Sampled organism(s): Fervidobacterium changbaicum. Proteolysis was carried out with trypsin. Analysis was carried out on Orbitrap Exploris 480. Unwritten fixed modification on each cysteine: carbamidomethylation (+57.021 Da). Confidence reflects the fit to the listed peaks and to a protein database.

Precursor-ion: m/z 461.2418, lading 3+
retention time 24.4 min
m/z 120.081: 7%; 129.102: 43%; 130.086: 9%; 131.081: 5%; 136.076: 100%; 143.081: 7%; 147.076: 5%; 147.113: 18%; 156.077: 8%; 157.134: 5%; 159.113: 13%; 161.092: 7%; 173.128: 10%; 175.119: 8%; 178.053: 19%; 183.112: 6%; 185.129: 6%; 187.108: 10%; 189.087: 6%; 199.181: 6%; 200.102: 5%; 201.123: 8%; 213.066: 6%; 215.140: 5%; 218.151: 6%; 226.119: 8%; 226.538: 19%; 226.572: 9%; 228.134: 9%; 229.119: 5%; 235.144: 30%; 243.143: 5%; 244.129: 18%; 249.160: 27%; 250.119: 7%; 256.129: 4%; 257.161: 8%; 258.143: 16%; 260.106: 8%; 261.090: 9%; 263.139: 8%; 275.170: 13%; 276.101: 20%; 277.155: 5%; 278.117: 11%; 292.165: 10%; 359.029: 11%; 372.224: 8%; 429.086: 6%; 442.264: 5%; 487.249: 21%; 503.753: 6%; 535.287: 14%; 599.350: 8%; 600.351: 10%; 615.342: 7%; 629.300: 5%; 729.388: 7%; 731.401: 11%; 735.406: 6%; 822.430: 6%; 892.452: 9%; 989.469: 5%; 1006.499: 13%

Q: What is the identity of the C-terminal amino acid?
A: The residue is lysine (K).

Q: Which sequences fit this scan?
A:
1. VYINYNKPDQK (99%)

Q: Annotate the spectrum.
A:
* 147.113 = y(1)
* 275.170 = y(2)
* 487.249 = y(4)
* 244.129 = y(4)^2+
* 615.342 = y(5)
* 729.388 = y(6)
* 892.452 = y(7)
* 1006.499 = y(8)
* 503.753 = y(8)^2+
* 263.139 = b(2)
* 129.102 = y(1)-18
* 130.086 = y(1)-17
* 257.161 = y(2)-18
* 258.143 = y(2)-17
* 989.469 = y(8)-17
* 235.144 = a(2)
* 136.076 = imm. Y

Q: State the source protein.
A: Carbamate kinase (arcC, A0ABX5QT10), residues 237 to 247.

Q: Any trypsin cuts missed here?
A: No.

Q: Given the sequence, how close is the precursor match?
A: The calculated m/z is 461.2419, so the error is -0.1 ppm.

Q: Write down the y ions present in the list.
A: y1, y2, y4, y5, y6, y7 and y8.